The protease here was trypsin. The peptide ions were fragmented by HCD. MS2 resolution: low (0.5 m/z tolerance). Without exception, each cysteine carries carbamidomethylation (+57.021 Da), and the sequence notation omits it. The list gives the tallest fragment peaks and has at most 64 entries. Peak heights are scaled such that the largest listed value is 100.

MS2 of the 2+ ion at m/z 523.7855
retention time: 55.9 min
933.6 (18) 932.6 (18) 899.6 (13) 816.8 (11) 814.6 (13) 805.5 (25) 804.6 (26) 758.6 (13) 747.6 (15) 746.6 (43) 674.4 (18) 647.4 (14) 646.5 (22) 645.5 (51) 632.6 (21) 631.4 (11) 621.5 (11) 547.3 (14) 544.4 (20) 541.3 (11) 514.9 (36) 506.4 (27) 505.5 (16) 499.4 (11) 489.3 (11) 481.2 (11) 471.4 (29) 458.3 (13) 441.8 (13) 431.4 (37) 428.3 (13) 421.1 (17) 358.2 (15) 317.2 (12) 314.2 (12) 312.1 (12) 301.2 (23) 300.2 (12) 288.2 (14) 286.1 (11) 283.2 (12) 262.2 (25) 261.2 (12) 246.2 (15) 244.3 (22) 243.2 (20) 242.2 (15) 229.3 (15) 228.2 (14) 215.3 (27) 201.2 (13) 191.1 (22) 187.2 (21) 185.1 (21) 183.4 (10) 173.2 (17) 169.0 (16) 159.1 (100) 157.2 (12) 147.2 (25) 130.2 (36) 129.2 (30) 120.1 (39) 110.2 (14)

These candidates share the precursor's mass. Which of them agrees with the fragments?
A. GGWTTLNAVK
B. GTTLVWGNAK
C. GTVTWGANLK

A, which is GGWTTLNAVK. Matched b and y ions per candidate: 9 for A, 4 for B and 2 for C.

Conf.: 99%
Ion assignments:
147.2,y1
246.2,y2
317.2,y3
431.4,y4
544.4,y5
645.5,y6
746.6,y7
932.6,y8
301.2,b3
129.2,y1-H2O
130.2,y1-NH3
229.3,y2-NH3
283.2,b3-H2O
514.9,prec-H2O^2
159.1,Imm-W
646.5,y6 iso1
747.6,y7 iso1